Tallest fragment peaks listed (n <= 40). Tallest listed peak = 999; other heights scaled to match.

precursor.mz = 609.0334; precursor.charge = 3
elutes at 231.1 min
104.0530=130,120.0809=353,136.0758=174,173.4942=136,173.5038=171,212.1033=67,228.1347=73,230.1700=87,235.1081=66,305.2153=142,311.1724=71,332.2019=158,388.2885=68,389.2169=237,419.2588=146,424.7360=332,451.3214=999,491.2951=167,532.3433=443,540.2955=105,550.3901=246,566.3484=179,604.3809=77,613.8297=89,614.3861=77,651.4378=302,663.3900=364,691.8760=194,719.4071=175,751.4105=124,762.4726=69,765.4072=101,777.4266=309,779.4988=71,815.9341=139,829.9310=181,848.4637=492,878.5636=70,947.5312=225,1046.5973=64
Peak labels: y1 at 451.3214; y2 at 550.3901; y3 at 651.4378; y4 at 779.4988; y5 at 878.5636; b1 at 419.2588; b2 at 532.3433; b3 at 663.3900; b4 at 777.4266; b5 at 848.4637; b6 at 947.5312; b7 at 1046.5973; y4-NH3 at 762.4726; internal VQ at 228.1347; M immonium at 104.0530; tag ion at 305.2153
Best hit: [TMTpro]-NLMNAVVQTVK[TMTpro]
Probability correct: 99%
Precursor mass error: -0.3 ppm | Neutral mass: 1824.078 Da | Residues the ladder does not order: none

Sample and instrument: Organism of origin: Mus musculus. The proteins were cleaved with trypsin. Instrument: Orbitrap Fusion, HCD.